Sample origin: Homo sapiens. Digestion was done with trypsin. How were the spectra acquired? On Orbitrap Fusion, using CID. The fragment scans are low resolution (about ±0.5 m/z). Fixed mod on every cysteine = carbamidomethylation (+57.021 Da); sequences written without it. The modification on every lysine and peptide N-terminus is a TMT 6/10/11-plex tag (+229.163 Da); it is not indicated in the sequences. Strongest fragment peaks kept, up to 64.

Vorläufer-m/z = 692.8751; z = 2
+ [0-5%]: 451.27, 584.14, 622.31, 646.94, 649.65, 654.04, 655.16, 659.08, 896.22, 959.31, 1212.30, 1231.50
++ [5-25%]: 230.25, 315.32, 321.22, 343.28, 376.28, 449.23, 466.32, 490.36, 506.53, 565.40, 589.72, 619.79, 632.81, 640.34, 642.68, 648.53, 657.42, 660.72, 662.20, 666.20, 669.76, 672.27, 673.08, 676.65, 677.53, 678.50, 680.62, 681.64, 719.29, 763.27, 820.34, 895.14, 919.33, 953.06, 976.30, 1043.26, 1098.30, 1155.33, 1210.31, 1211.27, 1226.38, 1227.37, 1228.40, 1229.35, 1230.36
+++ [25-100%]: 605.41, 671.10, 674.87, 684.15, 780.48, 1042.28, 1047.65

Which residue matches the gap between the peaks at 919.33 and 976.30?
The gap is 56.97, which matches glycine (G), residue mass 57.02.

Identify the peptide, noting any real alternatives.
* LFDNTVGAYR | very high

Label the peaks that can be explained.
466.32 = y4; 565.40 = y5; 666.20 = y6; 780.48 = y7; 895.14 = y8; 1042.28 = y9; 343.28 = b1; 490.36 = b2; 605.41 = b3; 719.29 = b4; 820.34 = b5; 919.33 = b6; 976.30 = b7; 1047.65 = b8; 1210.31 = b9; 449.23 = y4-NH3; 763.27 = y7-NH3; 959.31 = b7-NH3; 315.32 = a1; 684.15 = parent-H2O 2+; 896.22 = y8 isotope; 1043.26 = y9 isotope; 1211.27 = b9 isotope